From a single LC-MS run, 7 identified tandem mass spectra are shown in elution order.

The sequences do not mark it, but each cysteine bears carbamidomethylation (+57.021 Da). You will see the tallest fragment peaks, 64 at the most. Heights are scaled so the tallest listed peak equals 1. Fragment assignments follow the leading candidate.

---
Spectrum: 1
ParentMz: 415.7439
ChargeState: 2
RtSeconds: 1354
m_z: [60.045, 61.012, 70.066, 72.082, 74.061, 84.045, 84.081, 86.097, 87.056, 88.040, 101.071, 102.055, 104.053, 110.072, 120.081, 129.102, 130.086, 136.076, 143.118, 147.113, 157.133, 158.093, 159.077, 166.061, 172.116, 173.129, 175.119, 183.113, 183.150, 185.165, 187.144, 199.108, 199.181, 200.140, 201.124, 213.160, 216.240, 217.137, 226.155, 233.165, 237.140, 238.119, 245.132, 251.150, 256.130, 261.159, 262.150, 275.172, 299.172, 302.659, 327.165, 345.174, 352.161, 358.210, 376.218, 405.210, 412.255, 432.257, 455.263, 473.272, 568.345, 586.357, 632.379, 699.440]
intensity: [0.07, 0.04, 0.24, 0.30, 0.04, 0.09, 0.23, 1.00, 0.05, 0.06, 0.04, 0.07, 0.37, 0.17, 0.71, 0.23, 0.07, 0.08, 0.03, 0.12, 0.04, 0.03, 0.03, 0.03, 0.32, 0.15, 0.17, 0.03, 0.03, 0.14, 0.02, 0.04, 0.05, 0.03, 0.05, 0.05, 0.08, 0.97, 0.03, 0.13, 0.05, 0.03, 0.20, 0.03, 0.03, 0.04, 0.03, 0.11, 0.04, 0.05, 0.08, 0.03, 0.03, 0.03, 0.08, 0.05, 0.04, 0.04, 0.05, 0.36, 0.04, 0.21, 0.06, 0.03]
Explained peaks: 147.11 = y1, 275.17 = y3, 376.22 = y4, 473.27 = y5, 237.14 = y5(2+), 586.36 = y6, 699.44 = y7, 245.13 = b2, 129.10 = y1-H2O, 130.09 = y1-NH3, 200.14 = y2-H2O, 201.12 = y2-NH3, 358.21 = y4-H2O, 568.35 = y6-H2O, 217.14 = a2, 159.08 = int TG, 199.11 = int PT, 238.12 = int PTG-H2O, 256.13 = int PTG, 327.17 = int PTGA, 70.07 = P immonium, 74.06 = T immonium, 84.08 = K-NH3 immonium, 86.10 = L/I immonium, 104.05 = M immonium
Candidate: MILPTGAK (99%)
Modifications: none
Precursor error: +0.1 ppm
Backbone bonds with an ion: 6 of 7
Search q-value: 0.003
Termini: one end was not made by the enzyme

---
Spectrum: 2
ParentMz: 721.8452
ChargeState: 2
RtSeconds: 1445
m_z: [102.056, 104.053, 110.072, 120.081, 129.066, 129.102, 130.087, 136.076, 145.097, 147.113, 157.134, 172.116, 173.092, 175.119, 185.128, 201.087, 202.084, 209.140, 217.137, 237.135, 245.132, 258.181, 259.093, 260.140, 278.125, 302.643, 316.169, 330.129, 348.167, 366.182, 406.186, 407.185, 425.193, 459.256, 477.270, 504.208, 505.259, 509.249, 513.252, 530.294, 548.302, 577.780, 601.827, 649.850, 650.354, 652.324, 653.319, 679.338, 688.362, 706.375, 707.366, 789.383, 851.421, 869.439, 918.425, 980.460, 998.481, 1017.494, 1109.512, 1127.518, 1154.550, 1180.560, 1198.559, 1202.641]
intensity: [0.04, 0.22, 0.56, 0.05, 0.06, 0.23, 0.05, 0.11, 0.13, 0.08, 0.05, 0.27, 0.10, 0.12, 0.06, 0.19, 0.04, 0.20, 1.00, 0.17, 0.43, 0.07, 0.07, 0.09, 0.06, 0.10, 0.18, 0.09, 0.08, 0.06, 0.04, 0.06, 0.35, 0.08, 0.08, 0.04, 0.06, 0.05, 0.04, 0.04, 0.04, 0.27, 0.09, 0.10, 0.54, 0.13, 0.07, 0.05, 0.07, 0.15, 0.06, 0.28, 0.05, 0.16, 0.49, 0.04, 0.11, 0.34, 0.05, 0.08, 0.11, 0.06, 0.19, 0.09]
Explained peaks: 175.12 = y1, 406.19 = y3, 505.26 = y4, 652.32 = y5, 789.38 = y6, 918.43 = y7, 1017.49 = y8, 509.25 = y8(2+), 1154.55 = y9, 577.78 = y9(2+), 425.19 = b3, 407.19 = b3-H2O, 260.14 = a2, 102.06 = E immonium, 110.07 = H immonium, 120.08 = F immonium
Candidate: TWHVEHFVCAR via the M+1 peak (99%)
Modifications: only the fixed ones
Backbone bonds with an ion: 8 of 10
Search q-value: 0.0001

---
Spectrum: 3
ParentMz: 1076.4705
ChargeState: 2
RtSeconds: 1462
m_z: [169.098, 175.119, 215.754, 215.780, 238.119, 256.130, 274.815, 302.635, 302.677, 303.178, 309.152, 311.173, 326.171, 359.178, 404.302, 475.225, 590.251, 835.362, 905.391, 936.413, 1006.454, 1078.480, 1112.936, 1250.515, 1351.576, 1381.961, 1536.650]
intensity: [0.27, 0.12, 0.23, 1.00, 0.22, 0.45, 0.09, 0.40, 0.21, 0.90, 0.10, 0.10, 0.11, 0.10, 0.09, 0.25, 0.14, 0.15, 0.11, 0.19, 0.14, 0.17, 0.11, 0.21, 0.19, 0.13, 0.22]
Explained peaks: 175.12 = y1, 303.18 = y2, 475.23 = y4, 590.25 = y5, 835.36 = y8, 936.41 = y9, 1078.48 = y11, 1250.52 = y13, 1351.58 = y14, 1536.65 = y16, 326.17 = b3, 169.10 = int PA, 238.12 = int PAS-H2O, 256.13 = int PAS
Candidate: DLPASMANTGDAATSSAN[+0.9840]GDQR via the M+1 peak (85%)
Modifications: deamidation on N18
Backbone bonds with an ion: 11 of 21

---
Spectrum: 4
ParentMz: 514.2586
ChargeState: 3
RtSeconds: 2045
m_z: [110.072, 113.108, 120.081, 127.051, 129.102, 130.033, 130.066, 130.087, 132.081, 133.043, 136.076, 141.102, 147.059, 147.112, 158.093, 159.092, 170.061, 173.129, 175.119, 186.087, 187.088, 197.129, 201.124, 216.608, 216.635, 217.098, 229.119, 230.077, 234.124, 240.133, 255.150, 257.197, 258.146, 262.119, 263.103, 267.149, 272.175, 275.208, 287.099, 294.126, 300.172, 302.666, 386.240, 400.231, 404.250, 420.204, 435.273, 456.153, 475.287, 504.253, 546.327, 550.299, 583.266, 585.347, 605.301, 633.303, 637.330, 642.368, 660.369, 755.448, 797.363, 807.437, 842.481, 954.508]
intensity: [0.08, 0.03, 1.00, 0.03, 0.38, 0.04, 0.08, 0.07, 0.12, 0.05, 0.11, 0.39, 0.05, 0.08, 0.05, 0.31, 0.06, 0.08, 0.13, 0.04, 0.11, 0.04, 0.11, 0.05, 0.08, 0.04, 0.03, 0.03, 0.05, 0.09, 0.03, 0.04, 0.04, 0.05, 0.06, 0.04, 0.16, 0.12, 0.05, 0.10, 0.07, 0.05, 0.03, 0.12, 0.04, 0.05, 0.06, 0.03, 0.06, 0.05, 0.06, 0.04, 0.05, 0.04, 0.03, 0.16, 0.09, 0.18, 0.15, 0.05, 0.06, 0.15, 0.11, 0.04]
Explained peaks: 147.11 = y1, 275.21 = y2, 404.25 = y3, 475.29 = y4, 546.33 = y5, 660.37 = y6, 807.44 = y7, 954.51 = y8, 300.17 = b2, 129.10 = y1-H2O, 130.09 = y1-NH3, 257.20 = y2-H2O, 386.24 = y3-H2O, 272.18 = a2, 287.10 = int GDN, 120.08 = F immonium, 159.09 = W immonium
Candidate: LWGDNFFNAAEKK via the M+1 peak (98%)
Modifications: none
Backbone bonds with an ion: 9 of 12
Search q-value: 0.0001

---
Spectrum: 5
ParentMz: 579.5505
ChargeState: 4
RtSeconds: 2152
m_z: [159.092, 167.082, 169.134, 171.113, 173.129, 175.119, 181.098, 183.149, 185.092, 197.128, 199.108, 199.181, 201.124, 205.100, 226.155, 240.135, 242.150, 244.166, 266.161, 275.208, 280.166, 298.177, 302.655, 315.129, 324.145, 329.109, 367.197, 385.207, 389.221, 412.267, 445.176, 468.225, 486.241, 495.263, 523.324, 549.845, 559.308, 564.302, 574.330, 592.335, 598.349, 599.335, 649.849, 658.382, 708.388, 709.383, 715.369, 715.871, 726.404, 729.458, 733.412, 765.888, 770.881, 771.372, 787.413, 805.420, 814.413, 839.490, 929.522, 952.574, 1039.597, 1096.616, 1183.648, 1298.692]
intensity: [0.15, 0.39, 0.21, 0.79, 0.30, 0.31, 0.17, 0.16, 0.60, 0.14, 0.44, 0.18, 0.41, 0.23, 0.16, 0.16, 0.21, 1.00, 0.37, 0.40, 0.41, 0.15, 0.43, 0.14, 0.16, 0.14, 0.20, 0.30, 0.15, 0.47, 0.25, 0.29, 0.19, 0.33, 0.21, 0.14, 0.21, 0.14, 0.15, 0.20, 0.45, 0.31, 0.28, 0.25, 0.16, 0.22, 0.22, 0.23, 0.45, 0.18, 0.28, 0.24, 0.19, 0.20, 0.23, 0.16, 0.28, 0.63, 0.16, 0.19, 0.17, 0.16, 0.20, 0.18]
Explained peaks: 275.21 = y2, 412.27 = y3, 598.35 = y4, 726.40 = y5, 839.49 = y6, 952.57 = y7, 1039.60 = y8, 1096.62 = y9, 1183.65 = y10, 592.34 = y10(2+), 1298.69 = y11, 649.85 = y11(2+), 715.37 = y12(2+), 765.89 = y13(2+), 814.41 = y14(2+), 171.11 = b2, 486.24 = b5, 709.38 = y5-NH3, 805.42 = y14-H2O(2+), 468.23 = b5-H2O, 280.17 = int PSL-H2O, 298.18 = int PSL, 385.21 = int PSLS, 445.18 = int PTMD, 159.09 = W immonium, 715.87 = y12(2+)+i
Candidate: IGMPSLSPTMDSGSIIQWHKK via the M+2 peak (99%)
Modifications: none
Backbone bonds with an ion: 15 of 20
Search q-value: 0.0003

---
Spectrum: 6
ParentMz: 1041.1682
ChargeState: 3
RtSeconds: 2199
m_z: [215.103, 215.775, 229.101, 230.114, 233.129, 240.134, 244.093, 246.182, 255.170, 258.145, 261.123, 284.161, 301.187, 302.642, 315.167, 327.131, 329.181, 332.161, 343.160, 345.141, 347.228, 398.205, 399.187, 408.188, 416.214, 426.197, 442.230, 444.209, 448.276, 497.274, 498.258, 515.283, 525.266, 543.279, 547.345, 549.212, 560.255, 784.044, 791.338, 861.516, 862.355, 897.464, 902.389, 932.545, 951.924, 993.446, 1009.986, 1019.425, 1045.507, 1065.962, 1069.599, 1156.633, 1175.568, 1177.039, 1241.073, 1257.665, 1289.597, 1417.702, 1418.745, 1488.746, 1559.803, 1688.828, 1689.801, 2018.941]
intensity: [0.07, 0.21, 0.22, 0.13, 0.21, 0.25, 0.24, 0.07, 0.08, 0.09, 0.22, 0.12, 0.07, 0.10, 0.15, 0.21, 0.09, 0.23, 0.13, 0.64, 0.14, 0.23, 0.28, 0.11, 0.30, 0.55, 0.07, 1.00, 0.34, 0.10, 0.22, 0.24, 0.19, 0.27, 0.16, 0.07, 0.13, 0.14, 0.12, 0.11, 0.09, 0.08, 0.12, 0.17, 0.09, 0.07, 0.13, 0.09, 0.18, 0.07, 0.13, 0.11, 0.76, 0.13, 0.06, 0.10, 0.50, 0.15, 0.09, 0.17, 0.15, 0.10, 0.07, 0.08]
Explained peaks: 246.18 = y2, 347.23 = y3, 448.28 = y4, 547.35 = y5, 861.52 = y8, 932.55 = y9, 1069.60 = y10, 1156.63 = y11, 1257.67 = y12, 1417.70 = y13, 1488.75 = y14, 1559.80 = y15, 1688.83 = y16, 2018.94 = y19, 1009.99 = y19(2+), 1045.51 = y20(2+), 1175.57 = y22(2+), 1241.07 = y23(2+), 1289.60 = y24(2+), 258.15 = b3, 329.18 = b4, 444.21 = b5, 543.28 = b6, 240.13 = b3-H2O, 426.20 = b5-H2O, 525.27 = b6-H2O, 301.19 = a4, 416.21 = a5, 515.28 = a6, 215.10 = int DV, 229.10 = int PM, 230.11 = int TGA, 233.13 = int PY-CO, 244.09 = int GAD, 261.12 = int PY, 315.17 = int SNI, 332.16 = int PYA, 343.16 = int GADV, 345.14 = int TGAD, 549.21 = int PYAGC, 560.26 = int PMPYA
Candidate: VTGADVPMPYAGCLEAACTSHASNIVTTVK via the M+1 peak (99%)
Modifications: only the fixed ones
Backbone bonds with an ion: 21 of 29
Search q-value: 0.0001

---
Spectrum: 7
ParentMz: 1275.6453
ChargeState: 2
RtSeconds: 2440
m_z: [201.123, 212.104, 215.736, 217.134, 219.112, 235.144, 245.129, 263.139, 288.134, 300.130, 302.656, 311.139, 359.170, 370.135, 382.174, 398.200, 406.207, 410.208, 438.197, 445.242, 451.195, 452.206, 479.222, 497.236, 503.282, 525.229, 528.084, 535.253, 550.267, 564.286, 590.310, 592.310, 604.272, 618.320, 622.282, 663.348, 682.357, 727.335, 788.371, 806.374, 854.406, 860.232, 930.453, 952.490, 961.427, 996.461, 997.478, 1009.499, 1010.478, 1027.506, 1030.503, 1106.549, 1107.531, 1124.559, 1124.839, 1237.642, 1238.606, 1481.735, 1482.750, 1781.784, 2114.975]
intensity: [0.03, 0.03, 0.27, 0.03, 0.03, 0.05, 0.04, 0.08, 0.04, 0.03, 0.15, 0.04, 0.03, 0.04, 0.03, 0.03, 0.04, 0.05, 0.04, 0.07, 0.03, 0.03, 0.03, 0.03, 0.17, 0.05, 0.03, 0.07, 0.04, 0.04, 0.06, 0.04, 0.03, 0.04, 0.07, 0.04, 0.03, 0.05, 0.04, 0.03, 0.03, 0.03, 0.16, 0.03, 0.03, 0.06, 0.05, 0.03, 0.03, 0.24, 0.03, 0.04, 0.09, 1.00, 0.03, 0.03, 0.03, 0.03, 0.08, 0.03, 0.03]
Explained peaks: 503.28 = y5, 590.31 = y6, 930.45 = y9, 1027.51 = y10, 1124.56 = y11, 1237.64 = y12, 263.14 = b2, 410.21 = b3, 201.12 = y2-NH3, 1009.50 = y10-H2O, 1010.48 = y10-NH3, 1106.55 = y11-H2O, 1107.53 = y11-NH3, 245.13 = b2-H2O, 550.27 = b5-H2O, 663.35 = b6-H2O, 235.14 = a2, 212.10 = int NP, 219.11 = int FA, 300.13 = int GQN, 311.14 = int YF, 359.17 = int NPF, 382.17 = int YFA, 406.21 = int PPPN, 438.20 = int PPNE, 525.23 = int PPNES, 535.25 = int PPPNE, 622.28 = int PPPNES
Candidate: VYFASLSGQNPFLPPPNESPSTAK via the M+2 peak (90%)
Modifications: none
Backbone bonds with an ion: 8 of 23
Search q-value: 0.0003

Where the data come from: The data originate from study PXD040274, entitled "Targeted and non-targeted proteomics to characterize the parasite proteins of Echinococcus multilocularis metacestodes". The biological source of the sample is Echinococcus multilocularis. Experimental condition: material: metacestode vesicle tissue; method: nanoLC C18, Q Exactive, data-dependent label-free. Enzyme: trypsin. Fragmentation was done with HCD.